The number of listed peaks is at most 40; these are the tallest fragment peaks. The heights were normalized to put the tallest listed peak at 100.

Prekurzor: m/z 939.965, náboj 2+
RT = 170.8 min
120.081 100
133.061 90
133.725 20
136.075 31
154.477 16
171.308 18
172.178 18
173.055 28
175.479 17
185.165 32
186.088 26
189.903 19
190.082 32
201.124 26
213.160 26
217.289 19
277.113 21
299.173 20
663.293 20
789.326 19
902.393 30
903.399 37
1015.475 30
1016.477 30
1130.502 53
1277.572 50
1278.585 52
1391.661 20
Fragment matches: 120.081 -> F immonium, 133.061 -> y1, 1130.502 -> b11, 1278.585 -> b12 iso1, 1277.572 -> b12, 190.082 -> y2, 185.165 -> IV-CO internal, 1016.477 -> b10 iso1, 902.393 -> b9, 1015.475 -> b10, 173.055 -> b2, 201.124 -> LS internal, 213.160 -> IV internal, 277.113 -> y3, 789.326 -> b8
Proposed sequence: DGTSFSHGLIDFIVLSGN (prob. 0.99)
Molecular formula: C84H127N21O28
Bonds covered: 9 of 17
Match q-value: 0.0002
Protein's organism: Proteus mirabilis
Observed mass: 1877.915 Da
Peptide ends: one end was not made by the enzyme

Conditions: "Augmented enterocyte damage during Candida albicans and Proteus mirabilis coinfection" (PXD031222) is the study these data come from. Species in the dataset: Candida albicans and Proteus mirabilis HI4320. Sample details: strain: HI4320; medium: KBM cell culture medium; treatment: none (unconditioned medium); time: 5 h. The protease here was trypsin. Measurements were performed with Q Exactive HF as the instrument.